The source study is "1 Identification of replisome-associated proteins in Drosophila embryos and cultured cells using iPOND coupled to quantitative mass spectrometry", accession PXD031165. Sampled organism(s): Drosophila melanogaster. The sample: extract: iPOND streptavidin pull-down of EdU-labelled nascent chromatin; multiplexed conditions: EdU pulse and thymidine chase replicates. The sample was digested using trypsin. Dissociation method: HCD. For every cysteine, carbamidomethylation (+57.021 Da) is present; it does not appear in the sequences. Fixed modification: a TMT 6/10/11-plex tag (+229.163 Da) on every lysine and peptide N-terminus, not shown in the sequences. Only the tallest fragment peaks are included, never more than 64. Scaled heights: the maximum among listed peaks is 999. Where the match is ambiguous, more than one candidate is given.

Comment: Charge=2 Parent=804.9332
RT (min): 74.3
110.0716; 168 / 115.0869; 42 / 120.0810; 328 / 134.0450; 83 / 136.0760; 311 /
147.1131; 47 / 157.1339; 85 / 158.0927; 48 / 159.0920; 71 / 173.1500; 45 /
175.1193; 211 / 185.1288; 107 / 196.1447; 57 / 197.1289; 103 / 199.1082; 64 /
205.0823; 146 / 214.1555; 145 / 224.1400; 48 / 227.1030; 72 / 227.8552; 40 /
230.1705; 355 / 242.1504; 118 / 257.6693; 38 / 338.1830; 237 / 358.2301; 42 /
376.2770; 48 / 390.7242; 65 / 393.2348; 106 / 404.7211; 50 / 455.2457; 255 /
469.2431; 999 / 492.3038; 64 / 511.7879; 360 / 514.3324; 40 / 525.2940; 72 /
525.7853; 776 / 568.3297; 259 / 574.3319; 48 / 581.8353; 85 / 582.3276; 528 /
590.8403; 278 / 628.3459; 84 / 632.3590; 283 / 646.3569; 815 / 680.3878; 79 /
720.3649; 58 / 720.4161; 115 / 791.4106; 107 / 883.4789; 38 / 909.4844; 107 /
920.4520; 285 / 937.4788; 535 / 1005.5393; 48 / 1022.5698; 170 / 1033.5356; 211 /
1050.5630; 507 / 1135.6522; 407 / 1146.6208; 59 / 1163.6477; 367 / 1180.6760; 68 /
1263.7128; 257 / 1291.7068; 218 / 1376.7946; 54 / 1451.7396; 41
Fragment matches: 134.05 -> y1, 205.08 -> y2, 358.23 -> b1, 514.33 -> b2, 937.48 -> b5, 469.24 -> b5(2+), 1050.56 -> b6, 525.79 -> b6(2+), 1163.65 -> b7, 582.33 -> b7(2+), 1291.71 -> b8, 646.36 -> b8(2+), 628.35 -> b3-NH3, 791.41 -> b4-NH3, 920.45 -> b5-NH3, 1033.54 -> b6-NH3, 1146.62 -> b7-NH3, 909.48 -> a5, 1022.57 -> a6, 1135.65 -> a7, 1263.71 -> a8, 157.13 -> internal IA-CO, 185.13 -> internal IA, 214.16 -> internal IQ-CO, 242.15 -> internal IQ, 136.08 -> immonium Y, 230.17 -> cleaved tag
Likeliest peptide: QRMYELIQIAD (confidence 0.99)
Modifications: only the fixed ones
Elemental formula: C68[13C]4H118N17[15N]O21S
Theoretical neutral mass: 1607.8544 Da
Error: -1.6 ppm
Explained intensity: 66%
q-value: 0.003
Protein match: GM14349p (anon-WO0153538.36, Q9VAC1)
Protein's organism: Drosophila melanogaster
Precursor neutral mass: 1607.852 Da
Peptide ends: one end was not made by the enzyme